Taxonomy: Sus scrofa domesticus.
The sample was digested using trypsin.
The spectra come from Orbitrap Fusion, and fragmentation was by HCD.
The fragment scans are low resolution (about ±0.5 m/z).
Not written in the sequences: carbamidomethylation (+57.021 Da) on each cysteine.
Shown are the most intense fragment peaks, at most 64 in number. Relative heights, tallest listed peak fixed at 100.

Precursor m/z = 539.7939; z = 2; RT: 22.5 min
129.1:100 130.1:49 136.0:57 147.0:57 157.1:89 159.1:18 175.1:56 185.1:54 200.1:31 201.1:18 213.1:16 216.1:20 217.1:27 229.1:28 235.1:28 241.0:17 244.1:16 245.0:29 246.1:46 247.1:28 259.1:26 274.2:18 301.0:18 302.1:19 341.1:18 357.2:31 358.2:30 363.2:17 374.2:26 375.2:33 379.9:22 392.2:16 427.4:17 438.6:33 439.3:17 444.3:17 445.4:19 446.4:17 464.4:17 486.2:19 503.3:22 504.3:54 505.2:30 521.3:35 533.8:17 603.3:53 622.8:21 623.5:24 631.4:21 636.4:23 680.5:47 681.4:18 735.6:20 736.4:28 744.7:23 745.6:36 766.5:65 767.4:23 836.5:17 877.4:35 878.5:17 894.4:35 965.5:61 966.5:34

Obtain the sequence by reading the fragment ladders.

At charge 2+, a precursor m/z of 539.7939 gives a neutral mass of 1077.573 Da.

We read the y series from the C-terminus, starting from water plus a proton (19.018):
y1 147.0: +128.0 = K/Q
y2 246.1: +99.1 = V
y3 375.2: +129.1 = E
y4 504.3: +129.1 = E
y5 603.3: +99.0 = V
y6 766.5: +163.2 = Y
y7 894.4: +127.9 = K/Q
y8 965.5: +71.1 = A
Gap from the last y ion to MH+: 113.1 = L/I

Matched peptide: IAQYVEEVK. Calculated mass: 1077.571 Da. The mass differences alone cannot distinguish L from I or K from Q.

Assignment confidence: secure
Fragment annotation:
m/z 129.1: y1-H2O
m/z 136.0: imm(Y)
m/z 147.0: y1
m/z 157.1: a2
m/z 185.1: b2
m/z 229.1: y2-NH3
m/z 246.1: y2
m/z 302.1: y5 2+
m/z 375.2: y3
m/z 486.2: y4-H2O
m/z 504.3: y4
m/z 603.3: y5
m/z 766.5: y6
m/z 767.4: y6 isotope
m/z 894.4: y7
m/z 965.5: y8
m/z 966.5: y8 isotope